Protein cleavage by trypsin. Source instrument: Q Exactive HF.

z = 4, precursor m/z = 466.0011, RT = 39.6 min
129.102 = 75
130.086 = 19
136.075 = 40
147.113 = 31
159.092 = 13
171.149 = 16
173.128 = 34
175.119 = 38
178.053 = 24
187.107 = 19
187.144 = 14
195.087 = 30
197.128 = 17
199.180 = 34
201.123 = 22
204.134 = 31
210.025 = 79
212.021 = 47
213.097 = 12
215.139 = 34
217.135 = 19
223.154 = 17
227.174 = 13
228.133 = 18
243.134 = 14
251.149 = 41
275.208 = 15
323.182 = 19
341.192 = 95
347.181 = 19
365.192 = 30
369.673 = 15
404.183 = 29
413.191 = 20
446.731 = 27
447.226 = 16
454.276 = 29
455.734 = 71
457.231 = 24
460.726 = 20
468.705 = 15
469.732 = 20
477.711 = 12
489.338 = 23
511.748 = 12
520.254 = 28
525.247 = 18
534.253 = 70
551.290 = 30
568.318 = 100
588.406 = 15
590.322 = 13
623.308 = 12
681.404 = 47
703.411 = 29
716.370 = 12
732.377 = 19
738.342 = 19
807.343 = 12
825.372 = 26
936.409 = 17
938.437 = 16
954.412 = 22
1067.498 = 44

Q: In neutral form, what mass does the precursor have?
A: A neutral mass of 1859.975 Da follows from (m/z − 1.00728) × 4.

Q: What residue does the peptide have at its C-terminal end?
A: The residue is lysine (K).

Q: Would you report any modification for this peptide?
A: No, nothing to report.

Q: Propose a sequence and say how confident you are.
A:
1) HLKEDDSIEIINIHGK [high, 99%]

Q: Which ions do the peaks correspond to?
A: 568.32 y5+; 341.19 y3+; 129.10 y1-H2O+; 534.25 b9++; 681.40 y6+; 1067.50 b9+; 251.15 b2+; 173.13 int(SI-CO); 215.14 int(IE-CO); 199.18 int(II-CO); 147.11 y1+; 204.13 y2+; 365.19 int(NIH); 551.29 y5-NH3+; 195.09 int(HG); 404.18 b7-H2O++; 454.28 y4+; 825.37 b7+; 201.12 int(SI); 469.73 b8++; 460.73 b8-H2O++; 413.19 b7++; 130.09 y1-NH3+; 323.18 y3-H2O+; 187.11 y2-NH3+; 738.34 b6+; 228.13 int(IN); 525.25 b9-H2O++; 223.15 a2+; 369.67 b6++; 243.13 int(IE); 227.17 int(II); 623.31 b5+

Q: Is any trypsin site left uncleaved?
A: 1, located after K3.